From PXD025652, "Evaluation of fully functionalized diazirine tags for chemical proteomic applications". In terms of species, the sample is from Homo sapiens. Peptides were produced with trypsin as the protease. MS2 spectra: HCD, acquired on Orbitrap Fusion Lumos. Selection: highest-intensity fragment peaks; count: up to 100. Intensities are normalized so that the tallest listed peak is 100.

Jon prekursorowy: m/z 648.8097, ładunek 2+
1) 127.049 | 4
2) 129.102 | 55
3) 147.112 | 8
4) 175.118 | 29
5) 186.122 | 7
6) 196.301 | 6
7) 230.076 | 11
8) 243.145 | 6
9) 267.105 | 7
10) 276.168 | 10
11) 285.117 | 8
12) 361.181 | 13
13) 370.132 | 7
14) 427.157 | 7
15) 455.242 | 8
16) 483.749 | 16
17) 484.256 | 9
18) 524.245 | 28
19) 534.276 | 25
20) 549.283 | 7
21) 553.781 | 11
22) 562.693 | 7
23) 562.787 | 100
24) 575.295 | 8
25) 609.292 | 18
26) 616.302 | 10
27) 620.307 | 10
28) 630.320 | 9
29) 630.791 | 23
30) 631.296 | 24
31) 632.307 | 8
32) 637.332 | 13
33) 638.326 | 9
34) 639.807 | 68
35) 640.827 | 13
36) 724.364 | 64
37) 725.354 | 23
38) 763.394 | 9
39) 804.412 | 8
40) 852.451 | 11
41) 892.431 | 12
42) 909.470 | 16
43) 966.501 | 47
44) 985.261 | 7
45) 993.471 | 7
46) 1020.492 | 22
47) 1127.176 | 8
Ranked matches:
1) GDGTGGKSIYGER (99%)
Molecular formula: C53H85N17O21
Calculated monoisotopic mass: 1295.6106 Da
Precursor error: -4.4 ppm
Share of listed intensity explained: 60%
Bonds covered: 12 of 12
Taxon: Homo sapiens
Residues whose order the peaks leave open: none
Fragment annotation: y1 at 175.118, y3 at 361.181, y4 at 524.245, y5 at 637.332, y6 at 724.364, y7 at 852.451, y8 at 909.470, y8++ at 455.242, y9 at 966.501, y9++ at 483.749, y10++ at 534.276, y11++ at 562.787, y12++ at 620.307, b3 at 230.076, b11 at 993.471, y11-H2O++ at 553.781, b5-H2O at 370.132, b6-H2O at 427.157, p-H2O++ at 639.807, internal GK at 186.122, internal GGK at 243.145